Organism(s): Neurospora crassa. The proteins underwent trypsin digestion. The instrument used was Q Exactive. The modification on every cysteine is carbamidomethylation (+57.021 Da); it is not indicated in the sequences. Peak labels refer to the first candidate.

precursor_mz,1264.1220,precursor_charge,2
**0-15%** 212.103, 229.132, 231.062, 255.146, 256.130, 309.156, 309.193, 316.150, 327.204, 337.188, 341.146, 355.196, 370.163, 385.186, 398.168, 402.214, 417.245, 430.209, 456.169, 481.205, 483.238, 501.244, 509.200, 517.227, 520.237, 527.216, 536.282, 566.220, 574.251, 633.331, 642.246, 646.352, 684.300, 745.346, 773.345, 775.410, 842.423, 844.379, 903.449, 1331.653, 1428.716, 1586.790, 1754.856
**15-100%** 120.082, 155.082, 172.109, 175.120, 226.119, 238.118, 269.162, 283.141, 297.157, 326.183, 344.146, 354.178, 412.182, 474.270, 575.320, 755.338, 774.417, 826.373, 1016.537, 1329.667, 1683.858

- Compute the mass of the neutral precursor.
  Taking the proton mass 1.00728 off the m/z and then multiplying by 2 gives 2526.229 Da.

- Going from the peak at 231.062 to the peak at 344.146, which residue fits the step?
  The difference is 113.084, which corresponds to leucine or isoleucine (L/I), residue mass 113.084.

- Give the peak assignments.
  120.082: immonium F
155.082: int(GP)
175.120: y1
212.103: int(GPG)
226.119: int(PGA)
231.062: b2
238.118: int(PGT-18)
256.130: int(PGT)
283.141: int(GPGA)
297.157: int(PGAA)
316.150: a3
344.146: b3
355.196: int(PGTV)
417.245: y3
474.270: y4
575.320: y5
646.352: y6
684.300: b7-18
755.338: b8-18
773.345: b8
774.417: y7
826.373: b9-18
842.423: y16^2
844.379: b9
903.449: y8
1016.537: y9
1329.667: y12
1428.716: y13
1586.790: y15
1683.858: y16

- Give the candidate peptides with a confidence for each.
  {"DDLFGPGAAPGTVPTDLEQATGLER": "99%"}

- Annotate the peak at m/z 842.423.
  What appears at m/z 842.423 is y16^2, namely the last 16 residues (PGTVPTDLEQATGLER), charge 2+.

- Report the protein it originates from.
  Cytochrome c oxidase subunit 4, mitochondrial (cox-4, P06809), residues 51 to 75.